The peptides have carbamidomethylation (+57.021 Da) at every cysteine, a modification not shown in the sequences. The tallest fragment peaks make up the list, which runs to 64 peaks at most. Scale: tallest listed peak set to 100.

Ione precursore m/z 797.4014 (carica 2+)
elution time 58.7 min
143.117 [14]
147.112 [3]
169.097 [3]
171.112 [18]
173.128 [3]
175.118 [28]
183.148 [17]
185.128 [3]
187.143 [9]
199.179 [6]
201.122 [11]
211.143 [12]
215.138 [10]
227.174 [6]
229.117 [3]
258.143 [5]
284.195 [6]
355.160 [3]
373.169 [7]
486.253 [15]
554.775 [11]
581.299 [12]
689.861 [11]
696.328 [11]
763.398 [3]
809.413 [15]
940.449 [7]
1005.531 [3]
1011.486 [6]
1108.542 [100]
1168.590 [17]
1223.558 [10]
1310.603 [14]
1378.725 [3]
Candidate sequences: {"IGLSDPAMLDYATAR": 0.99}
Calculated monoisotopic mass: 1592.7868 Da | Mass error: +0.9 ppm | Measured neutral mass: 1592.788 Da | Residues the ladder does not order: I1-G2, Y11-A14
Peaks accounted for: 175.118 y1 +R, 581.299 y5, 696.328 y6 +D, 809.413 y7 +L, 940.449 y8 +M, 1011.486 y9 +A, 1108.542 y10 +P, 554.775 y10^2, 1223.558 y11 +D, 1310.603 y12 +S, 171.112 b2 +IG, 284.195 b3 +L, 486.253 b5 +SD, 143.117 a2, 169.097 int. PA, 173.128 int. LS-CO, 201.122 int. LS, 229.117 int. LD, 258.143 int. GLS, 373.169 int. GLSD

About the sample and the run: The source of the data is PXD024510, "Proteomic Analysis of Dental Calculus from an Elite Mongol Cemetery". Recorded for this sample: organism: Homo sapiens; material: dental calculus (archaeological); extract: SP3 protein extraction, trypsin digest. The enzyme used for digestion was trypsin. Tandem mass spectra were obtained on Q Exactive.